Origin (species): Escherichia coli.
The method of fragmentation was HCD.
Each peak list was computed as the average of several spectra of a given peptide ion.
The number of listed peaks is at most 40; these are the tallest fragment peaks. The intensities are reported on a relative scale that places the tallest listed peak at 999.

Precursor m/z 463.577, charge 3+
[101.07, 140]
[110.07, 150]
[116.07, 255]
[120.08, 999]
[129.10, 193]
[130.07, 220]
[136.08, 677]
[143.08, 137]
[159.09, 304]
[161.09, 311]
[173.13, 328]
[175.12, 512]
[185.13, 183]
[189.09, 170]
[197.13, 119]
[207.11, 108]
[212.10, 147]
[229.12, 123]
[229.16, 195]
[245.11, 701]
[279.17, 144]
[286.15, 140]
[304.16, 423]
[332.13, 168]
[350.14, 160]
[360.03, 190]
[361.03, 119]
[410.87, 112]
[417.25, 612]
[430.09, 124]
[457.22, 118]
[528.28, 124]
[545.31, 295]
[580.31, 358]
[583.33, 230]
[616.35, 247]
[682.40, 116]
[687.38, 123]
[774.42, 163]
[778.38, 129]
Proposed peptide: IDWSLSAAQLER (confidence 99%)
Modified residues: none | Calculated monoisotopic mass: 1387.7096 Da | Protein: Methionyl-tRNA formyltransferase (fmt, P23882) | Order not fixed by the main ion series: I1-D2, W3-L5
Annotation:
immonium Q: 101.07
immonium W: 159.09
y1+: 175.12
b2+: 229.12
y2-H2O+: 286.15
y2+: 304.16
y3+: 417.25
y4-NH3+: 528.28
y4+: 545.31
y5+: 616.35
y6+: 687.38
y7+: 774.42